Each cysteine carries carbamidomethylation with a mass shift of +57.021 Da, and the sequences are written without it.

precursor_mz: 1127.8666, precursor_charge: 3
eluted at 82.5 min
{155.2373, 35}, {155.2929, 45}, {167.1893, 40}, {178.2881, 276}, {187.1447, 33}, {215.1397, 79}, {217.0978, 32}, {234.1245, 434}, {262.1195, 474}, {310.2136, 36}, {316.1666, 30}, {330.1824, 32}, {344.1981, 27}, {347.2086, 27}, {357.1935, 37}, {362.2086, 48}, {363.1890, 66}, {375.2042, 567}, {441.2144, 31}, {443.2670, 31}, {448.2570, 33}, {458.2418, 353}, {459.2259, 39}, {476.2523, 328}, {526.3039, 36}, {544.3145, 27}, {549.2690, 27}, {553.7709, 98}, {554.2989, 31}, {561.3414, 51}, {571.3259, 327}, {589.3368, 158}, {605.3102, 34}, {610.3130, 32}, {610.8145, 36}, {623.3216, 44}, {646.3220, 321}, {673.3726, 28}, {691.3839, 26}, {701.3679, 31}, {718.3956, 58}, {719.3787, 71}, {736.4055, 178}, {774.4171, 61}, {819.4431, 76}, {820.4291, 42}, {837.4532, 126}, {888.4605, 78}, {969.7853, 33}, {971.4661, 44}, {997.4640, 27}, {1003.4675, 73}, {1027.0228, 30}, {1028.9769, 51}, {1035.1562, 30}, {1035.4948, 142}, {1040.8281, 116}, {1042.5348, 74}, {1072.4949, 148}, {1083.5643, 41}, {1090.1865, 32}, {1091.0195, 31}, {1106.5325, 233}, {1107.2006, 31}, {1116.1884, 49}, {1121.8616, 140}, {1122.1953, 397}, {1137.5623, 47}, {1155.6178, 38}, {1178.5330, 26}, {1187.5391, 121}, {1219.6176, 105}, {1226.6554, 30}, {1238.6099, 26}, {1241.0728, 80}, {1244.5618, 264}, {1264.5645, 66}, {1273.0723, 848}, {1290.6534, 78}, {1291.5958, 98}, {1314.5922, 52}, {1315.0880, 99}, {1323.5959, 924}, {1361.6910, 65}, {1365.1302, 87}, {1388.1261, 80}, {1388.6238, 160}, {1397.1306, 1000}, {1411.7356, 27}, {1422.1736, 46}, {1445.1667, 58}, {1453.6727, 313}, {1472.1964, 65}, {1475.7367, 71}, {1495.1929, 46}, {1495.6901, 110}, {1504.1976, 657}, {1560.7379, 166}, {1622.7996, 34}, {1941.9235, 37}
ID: NFITLFTGNETSDTW[+31.9898]FNAAIAM[+15.9949]NKPWSEK [high, 90%]
Formula: C152H221N37O49S | Error: +3.6 ppm | Intensity explained: 90% | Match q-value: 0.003 | Neutral mass: 3380.578 Da
Peak annotations: 363.19 -> y3 +SEK, 549.27 -> y4 +W, 646.32 -> y5 +P, 774.42 -> y6 +K, 888.46 -> y7 +N, 1035.49 -> y8 +M[+15.9949], 1106.53 -> y9 +A, 553.77 -> y9 2+, 1219.62 -> y10 +I, 610.31 -> y10 2+, 1290.65 -> y11 +A, 1361.69 -> y12 +A, 1475.74 -> y13 +N, 1622.80 -> y14 +F, 1941.92 -> y16 +TW[+31.9898], 971.47 -> y16 2+, 1028.98 -> y17 2+ +D, 1072.49 -> y18 2+ +S, 1187.54 -> y20 2+ +ET, 1244.56 -> y21 2+ +N, 1273.07 -> y22 2+ +G, 1323.60 -> y23 2+ +T, 1397.13 -> y24 2+ +F, 1453.67 -> y25 2+ +L, 1504.20 -> y26 2+ +T, 1560.74 -> y27 2+ +I, 1040.83 -> y27 3+, 262.12 -> b2 +NF, 375.20 -> b3 +I, 476.25 -> b4 +T, 589.34 -> b5 +L, 736.41 -> b6 +F, 837.45 -> b7 +T, 1137.56 -> b10 +GNE, 1238.61 -> b11 +T, 1042.53 -> y9-CH4SO, 1155.62 -> y10-CH4SO, 1226.66 -> y11-CH4SO, 1411.74 -> y13-CH4SO, 1178.53 -> y20-H2O 2+, 1241.07 -> y22-CH4SO 2+, 1264.56 -> y22-NH3 2+, 1291.60 -> y23-CH4SO 2+, 1314.59 -> y23-H2O 2+, 1315.09 -> y23-NH3 2+, 1365.13 -> y24-CH4SO 2+, 1388.13 -> y24-H2O 2+, 1388.62 -> y24-NH3 2+, 1445.17 -> y25-NH3 2+, 1472.20 -> y26-CH4SO 2+, 1495.19 -> y26-H2O 2+, 1495.69 -> y26-NH3 2+, 357.19 -> b3-H2O, 458.24 -> b4-H2O, 459.23 -> b4-NH3, 571.33 -> b5-H2O, 718.40 -> b6-H2O, 719.38 -> b6-NH3, 819.44 -> b7-H2O, 820.43 -> b7-NH3, 234.12 -> a2, 347.21 -> a3, 448.26 -> a4, 561.34 -> a5, 1121.86 -> precursor-H2O 3+, 1122.20 -> precursor-NH3 3+, 187.14 -> internal IT-CO, 215.14 -> internal IT, 344.20 -> internal FIT-H2O, 362.21 -> internal FIT, 610.81 -> y10 2+ 13C

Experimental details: Source species: Escherichia coli. Sample details: fraction: peptide SEC fraction 7. Proteolysis was carried out with trypsin. Which instrument and fragmentation? Orbitrap Fusion Lumos and HCD.